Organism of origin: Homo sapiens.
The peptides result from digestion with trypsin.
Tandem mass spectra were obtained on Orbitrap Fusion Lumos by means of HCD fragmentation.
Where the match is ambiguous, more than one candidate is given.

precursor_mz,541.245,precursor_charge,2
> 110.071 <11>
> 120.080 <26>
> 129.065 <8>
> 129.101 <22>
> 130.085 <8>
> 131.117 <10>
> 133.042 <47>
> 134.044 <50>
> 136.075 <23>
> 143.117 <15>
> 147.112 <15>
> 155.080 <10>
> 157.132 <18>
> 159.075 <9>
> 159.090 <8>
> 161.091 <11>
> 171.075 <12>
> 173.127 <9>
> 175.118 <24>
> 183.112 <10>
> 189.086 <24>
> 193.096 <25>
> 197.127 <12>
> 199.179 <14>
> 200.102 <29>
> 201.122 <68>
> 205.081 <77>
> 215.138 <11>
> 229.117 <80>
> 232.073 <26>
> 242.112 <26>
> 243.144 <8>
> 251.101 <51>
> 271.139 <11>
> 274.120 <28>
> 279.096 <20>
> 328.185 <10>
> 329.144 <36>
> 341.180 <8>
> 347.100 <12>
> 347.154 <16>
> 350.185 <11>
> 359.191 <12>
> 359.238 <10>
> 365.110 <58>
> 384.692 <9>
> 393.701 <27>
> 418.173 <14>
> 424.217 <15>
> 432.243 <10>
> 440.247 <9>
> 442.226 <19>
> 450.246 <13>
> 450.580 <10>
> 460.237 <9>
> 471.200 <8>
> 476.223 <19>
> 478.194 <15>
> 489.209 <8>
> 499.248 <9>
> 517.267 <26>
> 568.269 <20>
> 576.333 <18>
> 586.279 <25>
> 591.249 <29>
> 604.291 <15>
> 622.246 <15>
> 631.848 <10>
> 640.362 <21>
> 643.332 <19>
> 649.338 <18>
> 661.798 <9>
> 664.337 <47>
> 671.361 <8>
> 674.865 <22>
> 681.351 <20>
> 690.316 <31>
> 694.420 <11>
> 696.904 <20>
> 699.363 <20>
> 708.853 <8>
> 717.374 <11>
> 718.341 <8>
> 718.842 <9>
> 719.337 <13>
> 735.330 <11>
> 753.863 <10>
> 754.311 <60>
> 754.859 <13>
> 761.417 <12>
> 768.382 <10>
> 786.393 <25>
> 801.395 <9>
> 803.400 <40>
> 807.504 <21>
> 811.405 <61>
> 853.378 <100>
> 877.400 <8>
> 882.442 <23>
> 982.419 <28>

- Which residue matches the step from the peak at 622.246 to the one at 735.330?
  Here the gap is 113.084, a match for leucine or isoleucine (L/I) with its residue mass of 113.084.

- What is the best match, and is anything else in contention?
  TSASIGSLC[Carbamidomethyl]AD (confidence 0.99)

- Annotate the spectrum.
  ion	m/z
y1 +D	134.044
y2 +A	205.081
y3 +C[Carbamidomethyl]	365.110
y4 +L	478.194
y6 +GS	622.246
y7 +I	735.330
b2 +TS	189.086
b4 +AS	347.154
b5 +I	460.237
b7 +GS	604.291
b8 +L	717.374
b9 +C[Carbamidomethyl]	877.400
y3-18	347.100
b2-18	171.075
b3-18	242.112
b4-18	329.144
b5-18	442.226
b6-18	499.248
b7-18	586.279
b8-18	699.363
a2	161.091
a5	432.243
internal SASI	359.191
internal GSLC[Carbamidomethyl]	418.173
Imm-C(cam)	133.042

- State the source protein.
  Myelin proteolipid protein (PLP1, P60201), residues 193 to 203.

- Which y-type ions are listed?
  y1, y2, y3, y4, y6 and y7.

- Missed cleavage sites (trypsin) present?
  It has none.

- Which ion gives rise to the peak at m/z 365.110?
  m/z: 365.110 | Ion: y3 | Description: the last 3 residues (CAD), charge 1+